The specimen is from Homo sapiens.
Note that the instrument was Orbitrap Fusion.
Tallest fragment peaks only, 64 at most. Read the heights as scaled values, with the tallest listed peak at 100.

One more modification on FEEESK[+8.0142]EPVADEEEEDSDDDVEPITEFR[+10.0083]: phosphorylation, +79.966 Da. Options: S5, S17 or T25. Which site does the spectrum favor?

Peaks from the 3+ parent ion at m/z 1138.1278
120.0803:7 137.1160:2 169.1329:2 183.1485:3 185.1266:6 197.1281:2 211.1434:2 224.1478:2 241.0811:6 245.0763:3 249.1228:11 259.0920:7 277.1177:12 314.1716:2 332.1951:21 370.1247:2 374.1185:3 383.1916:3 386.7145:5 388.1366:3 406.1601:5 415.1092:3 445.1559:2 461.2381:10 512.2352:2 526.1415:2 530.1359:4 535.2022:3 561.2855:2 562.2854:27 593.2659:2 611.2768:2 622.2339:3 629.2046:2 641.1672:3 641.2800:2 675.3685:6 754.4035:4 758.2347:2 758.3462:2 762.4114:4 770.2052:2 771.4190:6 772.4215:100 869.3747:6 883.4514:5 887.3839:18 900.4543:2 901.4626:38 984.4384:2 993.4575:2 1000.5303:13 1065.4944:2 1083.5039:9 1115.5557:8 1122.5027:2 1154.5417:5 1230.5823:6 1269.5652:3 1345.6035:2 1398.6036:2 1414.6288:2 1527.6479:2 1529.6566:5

S17 fits y4+ at 562.2854, y6+ at 772.4215 and y7+ at 901.4626; the alternative, T25, fails to. Looking at b7+ at 887.3839, b9+ at 1083.5039 and b10+ at 1154.5417, the match is with S17, not with S5. S17 is the site: FEEESK[+8.0142]EPVADEEEEDS[+79.9663]DDDVEPITEFR[+10.0083].

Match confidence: confident, 99%
Annotated peaks: 120.0803: Imm-F | 169.1329: int. PV-CO | 183.1485: int. PI-CO | 185.1266: y1+ | 197.1281: int. PV | 211.1434: int. PI | 224.1478: int. SK[+8.0142] | 241.0811: int. EE-H2O | 245.0763: int. DE | 249.1228: a2+ | 259.0920: int. EE | 277.1177: b2+ | 332.1951: y2+ | 370.1247: int. EEE-H2O | 374.1185: int. DEE | 383.1916: int. PVAD | 386.7145: y6++ | 388.1366: int. EEE | 406.1601: b3+ | 445.1559: int. ADEE | 461.2381: y3+ | 512.2352: int. PVADE | 535.2022: b4+ | 562.2854: y4+ | 622.2339: b5+ | 641.2800: int. PVADEE | 675.3685: y5+ | 754.4035: y6-H2O+ | 758.3462: b6+ | 772.4215: y6+ | 869.3747: b7-H2O+ | 883.4514: y7-H2O+ | 887.3839: b7+ | 901.4626: y7+ | 984.4384: b8+ | 1000.5303: y8+ | 1065.4944: b9-H2O+ | 1083.5039: b9+ | 1115.5557: y9+ | 1154.5417: b10+ | 1230.5823: y10+ | 1269.5652: b11+ | 1345.6035: y11+ | 1398.6036: b12+ | 1414.6288: y12-H3PO4+ | 1527.6479: b13+ | 1529.6566: y13-H3PO4+